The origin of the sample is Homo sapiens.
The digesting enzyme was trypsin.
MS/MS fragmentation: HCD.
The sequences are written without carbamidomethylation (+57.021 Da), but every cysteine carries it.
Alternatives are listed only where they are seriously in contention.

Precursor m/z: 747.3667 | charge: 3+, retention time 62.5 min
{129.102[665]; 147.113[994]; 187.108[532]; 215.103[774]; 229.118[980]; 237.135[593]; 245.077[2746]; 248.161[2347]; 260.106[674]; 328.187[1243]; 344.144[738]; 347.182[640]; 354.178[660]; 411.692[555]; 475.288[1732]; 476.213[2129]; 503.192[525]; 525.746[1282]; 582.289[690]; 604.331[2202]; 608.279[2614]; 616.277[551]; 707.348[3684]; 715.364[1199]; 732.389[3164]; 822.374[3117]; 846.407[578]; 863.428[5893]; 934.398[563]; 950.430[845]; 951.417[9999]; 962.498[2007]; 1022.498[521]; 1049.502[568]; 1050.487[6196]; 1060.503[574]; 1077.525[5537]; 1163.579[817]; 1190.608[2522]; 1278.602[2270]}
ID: HVQN[+0.9840]QVDEVIDVMQENITK
How sure: 55%
Competing matches: HVQNQ[+0.9840]VDEVIDVMQENITK, 35%; HVQ[+0.9840]NQVDEVIDVMQENITK, 10%
Species: Homo sapiens
Neutral mass: 2239.078 Da
Explained peaks, taking the likeliest candidate: y1-18 = 129.102 | y1 = 147.113 | int(VD-28) = 187.108 | int(VD) = 215.103 | int(EV) = 229.118 | b2 = 237.135 | int(DE) = 245.077 | y2 = 248.161 | int(MQ) = 260.106 | int(VID) = 328.187 | int(VDE) = 344.144 | b3-18 = 347.182 | b6^2 = 354.178 | b7^2 = 411.692 | y4 = 475.288 | b8^2 = 476.213 | int(MQEN) = 503.192 | b9^2 = 525.746 | b10^2 = 582.289 | y5 = 604.331 | b5 = 608.279 | b6 = 707.348 | y6-17 = 715.364 | y6 = 732.389 | b7 = 822.374 | y7-17 = 846.407 | y7 = 863.428 | b8-17 = 934.398 | b8 = 951.417 | y8 = 962.498 | a9 = 1022.498 | b9 = 1050.487 | y9-17 = 1060.503 | y9 = 1077.525 | b10 = 1163.579 | y10 = 1190.608 | b11 = 1278.602